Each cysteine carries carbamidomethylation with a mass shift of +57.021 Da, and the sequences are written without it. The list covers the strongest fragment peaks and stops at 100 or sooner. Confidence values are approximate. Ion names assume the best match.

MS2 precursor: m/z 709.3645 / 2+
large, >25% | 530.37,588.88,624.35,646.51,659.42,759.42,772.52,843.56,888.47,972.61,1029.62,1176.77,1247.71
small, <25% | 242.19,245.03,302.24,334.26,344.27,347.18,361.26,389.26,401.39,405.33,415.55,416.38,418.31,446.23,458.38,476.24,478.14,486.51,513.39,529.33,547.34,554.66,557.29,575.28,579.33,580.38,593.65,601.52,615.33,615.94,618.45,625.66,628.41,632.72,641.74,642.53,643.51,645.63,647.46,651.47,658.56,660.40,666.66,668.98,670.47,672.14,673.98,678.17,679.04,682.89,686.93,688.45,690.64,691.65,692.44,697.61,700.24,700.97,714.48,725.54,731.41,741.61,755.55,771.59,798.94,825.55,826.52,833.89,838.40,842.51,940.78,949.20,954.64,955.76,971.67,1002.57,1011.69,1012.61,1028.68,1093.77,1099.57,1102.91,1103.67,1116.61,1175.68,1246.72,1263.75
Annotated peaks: b3 242.19 | y2 302.24 | a4 361.26 | b4 389.26 | y3 416.38 | a5 418.31 | y4-NH3 513.39 | y4 530.37 | a6 547.34 | b6-H2O 557.29 | b6 575.28 | y10^2 588.88 | a7 618.45 | y11^2 624.35 | b7-H2O 628.41 | b7 646.51 | b7 M+1 647.46 | y5 659.42 | y5 M+1 660.40 | precursor-H2O^2 700.24 | b8 759.42 | y6 772.52 | y7-H2O 825.55 | y7-NH3 826.52 | y7 843.56 | b9 888.47 | y8-H2O 954.64 | y8 972.61 | b10 1002.57 | y9-H2O 1011.69 | y9-NH3 1012.61 | y9 1029.62 | b11-NH3 1099.57 | b11 1116.61 | y10 1176.77 | b12-NH3 1246.72 | y11 1247.71 | b12 1263.75
Top hit: AVAFGEALENNFK[+8.0142] [99%]
Chemical formula: C58[13C]6H96N14[15N]2O20; Calculated mass: 1416.7129 Da; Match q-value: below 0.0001; From protein: Serine hydroxymethyltransferase (glyA, A6QIV7); Protein positions: 267-279; Observed mass: 1416.714 Da; Order taken from the database: A1-V2

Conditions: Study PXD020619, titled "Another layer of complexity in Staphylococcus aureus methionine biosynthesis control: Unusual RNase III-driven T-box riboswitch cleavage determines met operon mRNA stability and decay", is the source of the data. The sample material stems from Staphylococcus aureus subsp. aureus str. Newman. The protein sample was treated with trypsin for digestion. Ion dissociation was performed by CID. The fragment scans are low resolution (about ±0.5 m/z).